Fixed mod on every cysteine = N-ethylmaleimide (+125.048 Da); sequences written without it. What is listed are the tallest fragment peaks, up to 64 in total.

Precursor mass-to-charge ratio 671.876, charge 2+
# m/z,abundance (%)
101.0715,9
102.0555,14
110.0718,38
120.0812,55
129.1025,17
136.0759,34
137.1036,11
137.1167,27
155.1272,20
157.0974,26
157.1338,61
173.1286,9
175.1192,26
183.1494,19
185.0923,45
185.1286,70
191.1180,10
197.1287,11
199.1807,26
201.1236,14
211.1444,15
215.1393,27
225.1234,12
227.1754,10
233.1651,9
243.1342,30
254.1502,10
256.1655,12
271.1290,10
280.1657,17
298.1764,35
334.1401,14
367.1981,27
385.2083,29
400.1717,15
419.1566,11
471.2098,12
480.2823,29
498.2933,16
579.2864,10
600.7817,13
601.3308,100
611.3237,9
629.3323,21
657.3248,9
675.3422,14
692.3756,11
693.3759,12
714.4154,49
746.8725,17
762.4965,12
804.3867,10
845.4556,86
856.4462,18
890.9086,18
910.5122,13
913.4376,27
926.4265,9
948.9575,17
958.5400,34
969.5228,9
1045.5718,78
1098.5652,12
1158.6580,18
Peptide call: SPISLMIPITDR (0.99)
PTMs: none
Elemental formula: C59H103N15O18S
Monoisotopic mass: 1341.7326 Da
Explained intensity: 49%
Backbone bonds with an ion: 7 of 11
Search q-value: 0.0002
Species: Drosophila melanogaster
Order not fixed by the main ion series: S1-P2, P8-D11
Identified fragments: 157.10 = a2 | 173.13 = int. IS-CO | 175.12 = y1 | 183.15 = int. PI-CO | 185.09 = b2 | 197.13 = int. IT-H2O | 201.12 = int. IS | 211.14 = int. PI | 215.14 = int. IT | 280.17 = b3-H2O | 298.18 = b3 | 367.20 = b4-H2O | 385.21 = b4 | 480.28 = b5-H2O | 498.29 = b5 | 601.33 = y5 | 611.32 = b6-H2O | 629.33 = b6 | 714.42 = y6 | 845.46 = y7 | 958.54 = y8 | 1045.57 = y9 | 1158.66 = y10

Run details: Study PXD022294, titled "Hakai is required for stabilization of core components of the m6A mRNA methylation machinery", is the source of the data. Sample organism: Drosophila melanogaster. Experimental condition: strain: S2R+; material: cells; silac mix: Hakai knockdown (heavy) vs lacZ control knockdown (light), forward. Digestion of the proteins employed trypsin. Spectra were recorded on Q Exactive Plus using HCD fragmentation.